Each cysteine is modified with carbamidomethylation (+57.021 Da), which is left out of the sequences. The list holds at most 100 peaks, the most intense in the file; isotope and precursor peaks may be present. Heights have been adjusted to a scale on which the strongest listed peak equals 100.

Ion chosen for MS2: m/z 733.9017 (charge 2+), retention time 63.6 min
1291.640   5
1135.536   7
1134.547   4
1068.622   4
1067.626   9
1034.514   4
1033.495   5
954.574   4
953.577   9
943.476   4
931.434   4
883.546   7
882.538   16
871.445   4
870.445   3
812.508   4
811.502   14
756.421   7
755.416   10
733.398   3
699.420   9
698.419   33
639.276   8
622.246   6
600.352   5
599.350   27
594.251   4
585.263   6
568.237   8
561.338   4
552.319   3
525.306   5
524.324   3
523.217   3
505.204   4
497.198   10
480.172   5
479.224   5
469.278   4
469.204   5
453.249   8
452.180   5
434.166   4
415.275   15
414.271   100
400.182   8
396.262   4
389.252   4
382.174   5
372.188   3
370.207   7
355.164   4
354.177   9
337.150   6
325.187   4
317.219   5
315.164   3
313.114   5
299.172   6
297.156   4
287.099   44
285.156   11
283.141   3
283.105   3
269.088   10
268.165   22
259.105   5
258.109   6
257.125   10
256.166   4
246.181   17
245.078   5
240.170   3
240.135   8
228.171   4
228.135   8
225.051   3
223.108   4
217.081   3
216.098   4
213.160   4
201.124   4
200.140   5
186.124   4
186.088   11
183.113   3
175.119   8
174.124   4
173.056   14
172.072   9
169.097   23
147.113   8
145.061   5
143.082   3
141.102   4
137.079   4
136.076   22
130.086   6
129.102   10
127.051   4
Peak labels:
147.113,y1
246.181,y2
317.219,y3
414.271,y4
599.350,y6
698.419,y7
811.502,y8
882.538,y9
953.577,y10
1067.626,y11
173.056,b2
287.099,b3
400.182,b4
585.263,b6
129.102,y1-H2O
130.086,y1-NH3
228.171,y2-H2O
396.262,y4-H2O
525.306,y5-NH3
269.088,b3-H2O
382.174,b4-H2O
497.198,b5-NH3
568.237,b6-NH3
639.276,b7-NH3
145.061,a2
259.105,a3
372.188,a4
141.102,int PA-CO
143.082,int AA
169.097,int PA
172.072,int GN
186.088,int NA
200.140,int NL-CO
213.160,int IV
228.135,int NL
256.166,int AAI
257.125,int NAA
268.165,int PAV
283.141,int GQP
285.156,int GNL
297.156,int QPA
299.172,int LNA
354.177,int GQPA
370.207,int LNAA
415.275,y4 isotope
600.352,y6 isotope
699.420,y7 isotope
812.508,y8 isotope
883.546,y9 isotope
954.574,y10 isotope
1068.622,y11 isotope
Top candidate: DGNLNAAIVGQPAVK (confidence 0.99)
Error: -0.0 ppm
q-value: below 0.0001
Source protein: Aldehyde-alcohol dehydrogenase (adhE, B4EXR9)

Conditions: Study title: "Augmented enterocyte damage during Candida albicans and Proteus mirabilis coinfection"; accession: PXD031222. Species listed for the study: Candida albicans and Proteus mirabilis HI4320. Recorded for this sample: strain: HI4320; medium: KBM cell culture medium; treatment: none (unconditioned medium); time: 5 h. Digested with trypsin. Instrument = Q Exactive HF.